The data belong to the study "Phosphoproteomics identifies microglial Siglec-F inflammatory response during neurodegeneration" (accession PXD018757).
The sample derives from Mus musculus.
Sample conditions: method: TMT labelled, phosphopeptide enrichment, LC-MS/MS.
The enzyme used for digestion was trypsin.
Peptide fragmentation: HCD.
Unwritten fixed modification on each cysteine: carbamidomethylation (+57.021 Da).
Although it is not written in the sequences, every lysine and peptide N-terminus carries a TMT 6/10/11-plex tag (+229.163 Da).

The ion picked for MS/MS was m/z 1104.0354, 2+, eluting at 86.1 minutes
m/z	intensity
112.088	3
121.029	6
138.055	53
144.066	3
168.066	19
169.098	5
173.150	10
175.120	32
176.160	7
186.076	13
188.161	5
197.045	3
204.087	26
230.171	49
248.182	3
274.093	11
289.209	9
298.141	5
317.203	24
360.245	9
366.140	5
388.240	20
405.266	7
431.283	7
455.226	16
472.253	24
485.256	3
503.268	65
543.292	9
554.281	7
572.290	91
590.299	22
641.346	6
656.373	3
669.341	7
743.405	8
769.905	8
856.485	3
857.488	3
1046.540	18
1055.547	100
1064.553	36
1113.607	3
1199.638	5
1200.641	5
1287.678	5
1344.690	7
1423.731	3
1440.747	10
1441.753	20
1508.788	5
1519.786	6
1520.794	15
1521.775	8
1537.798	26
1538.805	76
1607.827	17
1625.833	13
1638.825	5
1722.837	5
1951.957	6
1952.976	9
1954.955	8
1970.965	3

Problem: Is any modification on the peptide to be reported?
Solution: Yes, report phosphorylation on S4.

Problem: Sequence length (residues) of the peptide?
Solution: 20 amino acid residues.

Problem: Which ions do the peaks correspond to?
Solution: 112.088 is imm(R-NH3), 175.120 is y1, 230.171 is cleaved tag, 289.209 is a1, 298.141 is int(PAE), 317.203 is b1, 360.245 is a2, 388.240 is b2, 455.226 is y4-NH3, 472.253 is y4, 485.256 is b3-H2O, 503.268 is b3, 543.292 is y5, 572.290 is b4-H3PO4, 656.373 is y6, 669.341 is b5-H3PO4, 743.405 is y7, 856.485 is y8, 857.488 is y8+i, 1199.638 is y12, 1200.641 is y12+i, 1423.731 is y15-NH3, 1440.747 is y15, 1519.786 is y16-H2O, 1537.798 is y16

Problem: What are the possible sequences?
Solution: SADS[Phospho]PPGSSGQALSLAPAER
Assignment confidence: 0.98
Could also be: none found

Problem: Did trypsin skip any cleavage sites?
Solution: Zero missed sites.

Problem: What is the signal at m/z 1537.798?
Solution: That's y16 at m/z 1537.798, in other words the last 16 residues (PPGSSGQALSLAPAER), charge 1+.

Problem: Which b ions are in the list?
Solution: b1, b2 and b3.

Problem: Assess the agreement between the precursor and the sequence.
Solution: The calculated m/z comes out at 1104.0308, for an error of +4.2 ppm.